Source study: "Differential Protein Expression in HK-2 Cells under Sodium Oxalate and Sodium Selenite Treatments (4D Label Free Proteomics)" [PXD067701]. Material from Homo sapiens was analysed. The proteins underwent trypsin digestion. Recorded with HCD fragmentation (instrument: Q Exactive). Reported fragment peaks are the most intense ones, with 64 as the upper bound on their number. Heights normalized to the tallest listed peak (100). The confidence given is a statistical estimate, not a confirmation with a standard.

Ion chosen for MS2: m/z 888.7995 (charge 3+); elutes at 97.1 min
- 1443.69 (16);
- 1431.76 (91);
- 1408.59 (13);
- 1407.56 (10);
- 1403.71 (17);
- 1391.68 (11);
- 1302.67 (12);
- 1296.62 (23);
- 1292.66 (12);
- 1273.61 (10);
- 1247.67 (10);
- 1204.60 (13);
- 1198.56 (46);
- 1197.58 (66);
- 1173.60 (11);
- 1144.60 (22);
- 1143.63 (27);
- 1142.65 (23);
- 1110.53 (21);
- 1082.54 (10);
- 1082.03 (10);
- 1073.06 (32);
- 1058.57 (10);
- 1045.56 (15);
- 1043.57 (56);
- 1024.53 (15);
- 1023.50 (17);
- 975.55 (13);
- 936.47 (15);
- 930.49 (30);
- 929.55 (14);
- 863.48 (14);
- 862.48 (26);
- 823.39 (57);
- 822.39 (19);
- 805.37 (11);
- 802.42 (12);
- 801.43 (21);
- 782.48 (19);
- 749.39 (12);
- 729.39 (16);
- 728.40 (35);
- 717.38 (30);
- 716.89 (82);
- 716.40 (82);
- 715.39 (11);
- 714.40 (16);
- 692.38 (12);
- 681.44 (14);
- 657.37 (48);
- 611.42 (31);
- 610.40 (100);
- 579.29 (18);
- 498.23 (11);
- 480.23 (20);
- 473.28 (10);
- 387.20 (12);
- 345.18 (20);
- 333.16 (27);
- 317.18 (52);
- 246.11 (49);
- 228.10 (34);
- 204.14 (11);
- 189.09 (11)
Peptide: HNVEVLGILSDDVETDTVAPGENLK
Match probability: 0.90
Share of listed intensity explained: 15% | Bond coverage: 11 of 24 | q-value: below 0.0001 | Measured neutral mass: 2663.377 Da | Order not fixed by the main ion series: H1-E4, S10-D12, T15-V18, P20-K25
Interpreted peaks:
* 657.37 = y(6)
* 728.40 = y(7) +A
* 1144.60 = y(11)
* 1273.61 = y(12) +E
* 480.23 = b(4)
* 579.29 = b(5) +V
* 692.38 = b(6) +L
* 749.39 = b(7) +G
* 862.48 = b(8) +I
* 975.55 = b(9) +L
* 1292.66 = b(12) +SDD
* 1045.56 = b(10)-NH3
Another precursor seems to contribute: TSGVPSGFNFTAPPVLGK [z=2] - b(2) 189.09, y(2) 204.14, b(3) 246.11, b(4) 345.18, y(6) 610.40, y(8) 782.48, y(9) 929.55